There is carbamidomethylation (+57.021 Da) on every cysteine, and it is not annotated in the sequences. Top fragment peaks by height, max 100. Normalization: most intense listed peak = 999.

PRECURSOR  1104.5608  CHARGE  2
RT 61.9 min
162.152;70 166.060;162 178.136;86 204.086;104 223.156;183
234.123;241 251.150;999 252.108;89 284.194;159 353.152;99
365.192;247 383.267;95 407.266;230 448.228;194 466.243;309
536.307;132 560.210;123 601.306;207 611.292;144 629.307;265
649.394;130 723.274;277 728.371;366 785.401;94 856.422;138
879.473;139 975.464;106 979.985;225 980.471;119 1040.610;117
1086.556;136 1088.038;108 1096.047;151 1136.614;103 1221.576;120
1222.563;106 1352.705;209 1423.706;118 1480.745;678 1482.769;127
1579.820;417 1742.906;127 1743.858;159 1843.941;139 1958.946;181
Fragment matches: 407.27: y3 +FLK, 536.31: y4 +E, 649.39: y5 +L, 879.47: y7 +TE, 1136.61: y9 +KE, 1352.71: y11 +SE, 1423.71: y12 +A, 1480.75: y13 +G, 1579.82: y14 +V, 1742.91: y15 +Y, 1843.94: y16 +T, 251.15: b2 +LH, 365.19: b3 +N, 466.24: b4 +T, 629.31: b5 +Y, 728.37: b6 +V, 785.40: b7 +G, 856.42: b8 +A, 448.23: b4-H2O, 611.29: b5-H2O, 223.16: a2, 601.31: a5, 1096.05: precursor-NH3^2+, 252.11: int HN
First choice: LHNTYVGASEKETELEFLK
Match confidence: secure
Calculated monoisotopic mass: 2207.1110 Da; Intensity explained: 67%; Bond coverage: 12 of 18; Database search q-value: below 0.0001; Protein: Tyrosine-protein phosphatase non-receptor type 13 (PTPN13, Q12923); Taxon: Homo sapiens; Neutral mass: 2207.107 Da; Residues whose order the peaks leave open: L1-H2, S9-E10, K11-E12, T13-E14, F17-K19

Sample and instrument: Taxonomy: Homo sapiens. Conditions of this sample: material: retinal pigment epithelium, organelle-enriched fraction; clinical group: no AMD (Minnesota Grading System stage 1). Proteolysis: trypsin. These spectra were measured on Orbitrap Fusion Lumos.